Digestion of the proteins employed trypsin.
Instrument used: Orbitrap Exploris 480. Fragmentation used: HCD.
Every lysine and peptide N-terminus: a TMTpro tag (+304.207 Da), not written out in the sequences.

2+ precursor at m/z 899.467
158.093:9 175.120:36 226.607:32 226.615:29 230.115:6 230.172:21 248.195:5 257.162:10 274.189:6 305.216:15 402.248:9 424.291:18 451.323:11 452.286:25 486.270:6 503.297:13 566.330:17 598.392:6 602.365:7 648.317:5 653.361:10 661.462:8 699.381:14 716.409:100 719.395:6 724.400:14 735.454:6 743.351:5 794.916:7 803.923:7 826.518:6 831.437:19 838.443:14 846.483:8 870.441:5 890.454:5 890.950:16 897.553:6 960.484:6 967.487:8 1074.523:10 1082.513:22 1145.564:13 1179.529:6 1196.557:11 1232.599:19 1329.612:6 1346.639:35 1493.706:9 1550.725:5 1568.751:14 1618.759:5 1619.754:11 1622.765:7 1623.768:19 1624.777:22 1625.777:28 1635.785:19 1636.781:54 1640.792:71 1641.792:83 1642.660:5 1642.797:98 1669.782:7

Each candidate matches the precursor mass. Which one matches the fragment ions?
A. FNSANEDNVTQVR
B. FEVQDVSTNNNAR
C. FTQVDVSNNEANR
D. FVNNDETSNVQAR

A, FNSANEDNVTQVR. Match counts for b and y ions: 20 for A, 4 for B, 4 for C and 4 for D.

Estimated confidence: very high, 99%
Fragment assignments: y1-NH3 158.093, y1 175.120, internal TQ 230.115, y2-NH3 257.162, y2 274.189, whole tag 305.216, y3 402.248, a1 424.291, b1 452.286, y4-NH3 486.270, y4 503.297, b2 566.330, y5 602.365, b3 653.361, y6-NH3 699.381, y6 716.409, b4 724.400, y7 831.437, b5 838.443, p-H2O^2 890.454, p-NH3^2 890.950, y8 960.484, b6 967.487, y9 1074.523, b7 1082.513, y10 1145.564, b8-NH3 1179.529, b8 1196.557, y11 1232.599, y12-NH3 1329.612, y12 1346.639